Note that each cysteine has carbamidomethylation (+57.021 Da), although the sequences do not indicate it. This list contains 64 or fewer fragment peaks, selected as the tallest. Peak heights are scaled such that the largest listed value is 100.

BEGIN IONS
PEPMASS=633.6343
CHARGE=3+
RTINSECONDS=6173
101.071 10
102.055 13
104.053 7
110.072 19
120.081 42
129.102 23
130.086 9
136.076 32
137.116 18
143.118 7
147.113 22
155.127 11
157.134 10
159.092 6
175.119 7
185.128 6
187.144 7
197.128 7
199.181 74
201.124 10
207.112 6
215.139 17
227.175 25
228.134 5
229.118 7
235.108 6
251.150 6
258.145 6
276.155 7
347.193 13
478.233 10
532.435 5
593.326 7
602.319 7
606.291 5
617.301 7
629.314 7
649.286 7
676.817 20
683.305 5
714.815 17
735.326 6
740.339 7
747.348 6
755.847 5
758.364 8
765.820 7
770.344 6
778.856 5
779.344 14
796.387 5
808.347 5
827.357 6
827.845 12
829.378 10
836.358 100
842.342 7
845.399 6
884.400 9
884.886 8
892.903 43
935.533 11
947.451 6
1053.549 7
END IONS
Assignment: ILNEMRDQYEQMAEK at M+1 (confidence 90%)
Mods: none
Formula: C79H128N22O28S2
Share of listed intensity explained: 54%
Cleavages seen: 9 of 14
Measured neutral mass: 1897.881 Da (M+1 peak)
Stretches of unproven order: M5-E10
Assignments: [(147.113, "y1"), (276.155, "y2"), (347.193, "y3"), (478.233, "y4"), (606.291, "y5"), (714.815, "y11++"), (779.344, "y12++"), (836.358, "y13++"), (892.903, "y14++"), (227.175, "b2"), (129.102, "y1-H2O"), (130.086, "y1-NH3"), (258.145, "y2-H2O"), (827.357, "y13-H2O++"), (827.845, "y13-NH3++"), (199.181, "a2"), (228.134, "internal-LN"), (101.071, "immonium Q"), (102.055, "immonium E"), (104.053, "immonium M"), (136.076, "immonium Y")]

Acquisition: The origin of the sample is Homo sapiens. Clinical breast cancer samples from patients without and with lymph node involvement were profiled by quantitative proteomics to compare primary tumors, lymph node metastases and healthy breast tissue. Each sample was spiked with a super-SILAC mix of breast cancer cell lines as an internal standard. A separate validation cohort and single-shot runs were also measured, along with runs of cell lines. Digestion protease: trypsin. The fragmentation method was HCD.